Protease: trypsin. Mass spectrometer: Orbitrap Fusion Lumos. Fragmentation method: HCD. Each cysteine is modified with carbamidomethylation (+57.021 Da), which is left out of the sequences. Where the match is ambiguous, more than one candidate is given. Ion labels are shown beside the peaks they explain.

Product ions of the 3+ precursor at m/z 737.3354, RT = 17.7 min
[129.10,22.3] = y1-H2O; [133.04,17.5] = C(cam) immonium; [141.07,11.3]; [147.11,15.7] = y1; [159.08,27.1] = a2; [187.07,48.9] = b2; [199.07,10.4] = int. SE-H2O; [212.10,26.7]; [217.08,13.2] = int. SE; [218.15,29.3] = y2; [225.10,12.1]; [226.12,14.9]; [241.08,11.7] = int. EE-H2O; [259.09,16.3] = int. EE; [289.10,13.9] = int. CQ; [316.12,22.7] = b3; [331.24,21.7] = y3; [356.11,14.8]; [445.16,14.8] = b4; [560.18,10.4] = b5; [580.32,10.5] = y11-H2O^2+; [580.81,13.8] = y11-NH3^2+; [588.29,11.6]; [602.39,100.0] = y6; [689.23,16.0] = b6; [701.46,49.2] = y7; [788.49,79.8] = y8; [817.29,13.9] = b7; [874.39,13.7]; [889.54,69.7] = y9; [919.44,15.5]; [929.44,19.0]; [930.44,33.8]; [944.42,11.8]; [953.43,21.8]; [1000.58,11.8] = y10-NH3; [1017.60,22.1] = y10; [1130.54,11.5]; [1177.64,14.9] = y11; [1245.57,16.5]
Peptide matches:
1. GEEEDEQSECQTSVGTLLAK (99%)
Molecular formula: C88H144N24O40S; Error: +6.8 ppm; Share of listed intensity explained: 75%; Bond coverage: 15 of 19; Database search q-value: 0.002; Observed mass: 2208.984 Da; Specificity: one end was not made by the enzyme